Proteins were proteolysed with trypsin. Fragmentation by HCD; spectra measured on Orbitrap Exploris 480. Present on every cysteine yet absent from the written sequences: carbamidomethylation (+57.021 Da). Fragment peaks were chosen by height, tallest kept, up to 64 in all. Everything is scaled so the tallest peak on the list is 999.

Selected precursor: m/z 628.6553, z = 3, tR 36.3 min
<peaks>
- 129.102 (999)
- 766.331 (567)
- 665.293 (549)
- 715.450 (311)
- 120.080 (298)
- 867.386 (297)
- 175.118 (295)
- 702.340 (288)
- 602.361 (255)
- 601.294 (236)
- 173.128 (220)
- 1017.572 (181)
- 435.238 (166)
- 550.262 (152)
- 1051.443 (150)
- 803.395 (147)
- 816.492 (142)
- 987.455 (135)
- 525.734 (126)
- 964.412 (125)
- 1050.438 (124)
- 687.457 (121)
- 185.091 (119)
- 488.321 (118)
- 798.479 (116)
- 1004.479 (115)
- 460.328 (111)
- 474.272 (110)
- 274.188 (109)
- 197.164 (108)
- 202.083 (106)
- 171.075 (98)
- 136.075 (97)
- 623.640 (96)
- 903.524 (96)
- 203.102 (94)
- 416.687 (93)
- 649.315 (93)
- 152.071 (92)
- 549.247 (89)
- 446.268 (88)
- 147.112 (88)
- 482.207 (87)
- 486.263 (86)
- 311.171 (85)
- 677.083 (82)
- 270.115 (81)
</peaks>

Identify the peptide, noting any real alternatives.
KIFVGGLTSNTTDDLM(+15.99)R (0.99)

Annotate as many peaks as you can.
{"120.080": "F immonium", "175.118": "y1", "185.091": "internal TT-H2O", "202.083": "internal SN", "203.102": "internal TT", "435.238": "y3", "460.328": "a4", "482.207": "y8-H2O(2+)", "486.263": "y4-CH4SO", "488.321": "b4", "525.734": "y9-H2O(2+)", "550.262": "y4", "601.294": "y5-CH4SO", "602.361": "b6", "665.293": "y5", "687.457": "a7", "702.340": "y6-CH4SO", "715.450": "b7", "766.331": "y6", "798.479": "b8-H2O", "816.492": "b8", "867.386": "y7", "903.524": "b9", "964.412": "y8-NH3", "1017.572": "b10", "1050.438": "y9-H2O", "1051.443": "y9-NH3"}

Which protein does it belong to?
Heterogeneous nuclear ribonucleoprotein A1 (hrpa-1, Q22037), residues 24 to 40.

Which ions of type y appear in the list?
y1, y3, y4, y5, y6 and y7.

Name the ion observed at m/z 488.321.
Peak at m/z 488.321, assigned b4: the first 4 residues (KIFV), charge 1+.